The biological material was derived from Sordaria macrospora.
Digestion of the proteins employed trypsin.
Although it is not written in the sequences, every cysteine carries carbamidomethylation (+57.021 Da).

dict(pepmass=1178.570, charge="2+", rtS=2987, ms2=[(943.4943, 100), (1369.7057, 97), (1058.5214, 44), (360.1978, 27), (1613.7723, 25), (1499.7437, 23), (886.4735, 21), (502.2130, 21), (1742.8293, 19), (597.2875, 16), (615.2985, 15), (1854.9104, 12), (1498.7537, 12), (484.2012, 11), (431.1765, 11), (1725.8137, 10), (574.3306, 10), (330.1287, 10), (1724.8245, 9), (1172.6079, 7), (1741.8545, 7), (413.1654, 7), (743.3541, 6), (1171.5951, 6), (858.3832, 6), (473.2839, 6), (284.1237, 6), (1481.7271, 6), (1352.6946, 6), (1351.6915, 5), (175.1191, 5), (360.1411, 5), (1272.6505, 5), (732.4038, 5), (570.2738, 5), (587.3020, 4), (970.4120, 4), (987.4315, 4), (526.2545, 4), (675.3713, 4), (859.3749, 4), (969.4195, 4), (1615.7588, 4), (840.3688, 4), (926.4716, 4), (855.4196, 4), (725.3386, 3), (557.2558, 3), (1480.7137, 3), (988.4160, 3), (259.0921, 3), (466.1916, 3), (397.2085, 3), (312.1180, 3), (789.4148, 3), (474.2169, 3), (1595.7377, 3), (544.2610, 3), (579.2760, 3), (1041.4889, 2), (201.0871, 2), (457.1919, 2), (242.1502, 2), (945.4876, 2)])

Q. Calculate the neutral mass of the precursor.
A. 2355.125 Da, i.e. (m/z − 1.00728) × 2.

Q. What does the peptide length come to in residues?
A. It contains 23 residues.

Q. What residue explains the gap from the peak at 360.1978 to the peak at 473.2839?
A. It works out to 113.0861, which fits leucine or isoleucine (L/I) (residue mass 113.0841).

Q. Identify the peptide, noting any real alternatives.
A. ATEEALQDEPTIDGPGGTTIGQR, probability 0.99

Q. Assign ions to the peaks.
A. 943.4943 y_10 | 1369.7057 y_14 | 1058.5214 y_11 | 360.1978 y_3 | 1613.7723 y_16 | 886.4735 y_9 | 502.2130 b_5 | 597.2875 b_6-H2O | 615.2985 b_6 | 1854.9104 y_18 | 1498.7537 y_15 | 484.2012 b_5-H2O | 431.1765 b_4 | 1725.8137 y_17-NH3 iso1 | 574.3306 y_5 | 330.1287 internal-EEA | 1724.8245 y_17-NH3 | 1172.6079 y_12 iso1 | 413.1654 b_4-H2O | 743.3541 b_7 | 1171.5951 y_12 | 858.3832 b_8 | 473.2839 y_4 | 284.1237 b_3-H2O | 1481.7271 y_15-NH3 | 1352.6946 y_14-NH3 | 1351.6915 y_14-H2O | 175.1191 y_1 | 360.1411 internal-TEE | 1272.6505 y_13 | 732.4038 y_7 | 587.3020 a_6 | 987.4315 b_9 | 675.3713 y_6 | 969.4195 b_9-H2O | 840.3688 b_8-H2O | 926.4716 y_10-NH3 | 725.3386 b_7-H2O | 259.0921 internal-EE | 312.1180 internal-EEA-H2O | 789.4148 y_8 | 474.2169 a_5 | 1041.4889 y_11-NH3 | 201.0871 internal-EA | 242.1502 internal-LQ

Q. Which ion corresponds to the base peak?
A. The peak at m/z 943.4943 is y_10: the last 10 residues (GPGGTTIGQR), charge 1+.

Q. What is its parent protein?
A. DNA damage-inducible protein 1 (SMACR_01698, A0A8S8ZYK0), residues 329 to 351.

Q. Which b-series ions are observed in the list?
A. b4, b5, b6, b7, b8 and b9.